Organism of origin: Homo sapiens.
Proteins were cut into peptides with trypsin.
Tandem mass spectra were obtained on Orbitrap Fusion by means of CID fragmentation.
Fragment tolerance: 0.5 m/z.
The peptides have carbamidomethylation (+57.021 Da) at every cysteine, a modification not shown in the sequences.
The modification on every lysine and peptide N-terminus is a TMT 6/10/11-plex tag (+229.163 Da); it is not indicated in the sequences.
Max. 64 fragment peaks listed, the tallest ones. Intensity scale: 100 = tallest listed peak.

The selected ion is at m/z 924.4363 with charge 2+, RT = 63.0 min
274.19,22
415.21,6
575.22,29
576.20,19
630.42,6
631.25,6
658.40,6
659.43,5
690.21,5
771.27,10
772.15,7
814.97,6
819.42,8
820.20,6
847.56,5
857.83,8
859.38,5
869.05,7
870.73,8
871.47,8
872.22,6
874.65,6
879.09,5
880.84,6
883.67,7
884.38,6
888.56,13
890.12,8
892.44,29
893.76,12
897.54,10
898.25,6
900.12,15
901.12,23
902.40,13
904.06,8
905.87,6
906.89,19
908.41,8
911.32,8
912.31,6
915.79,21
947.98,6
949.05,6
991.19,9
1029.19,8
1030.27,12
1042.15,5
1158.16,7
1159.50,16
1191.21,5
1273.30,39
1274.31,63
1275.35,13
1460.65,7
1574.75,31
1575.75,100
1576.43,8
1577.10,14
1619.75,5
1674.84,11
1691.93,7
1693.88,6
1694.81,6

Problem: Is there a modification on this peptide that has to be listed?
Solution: Nope.

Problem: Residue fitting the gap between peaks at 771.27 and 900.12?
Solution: The spacing comes out at 128.85. That corresponds to glutamate (E), residue mass 129.04.

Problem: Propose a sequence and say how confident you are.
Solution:
#1 GQGWLEEEDGEDVR 0.99

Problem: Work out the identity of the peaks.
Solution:
1273.30: b9
1574.75: b12
575.22: y5
274.19: y2
900.12: b6
771.27: b5
1029.19: b7
658.40: b4
415.21: b2
690.21: y6

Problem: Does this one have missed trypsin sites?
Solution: None present.

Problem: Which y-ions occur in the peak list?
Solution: y2, y5 and y6.

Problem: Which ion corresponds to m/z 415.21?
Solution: What appears at m/z 415.21 is b2, namely the first 2 residues (GQ), charge 1+.

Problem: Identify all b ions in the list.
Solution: b2, b4, b5, b6, b7, b9 and b12.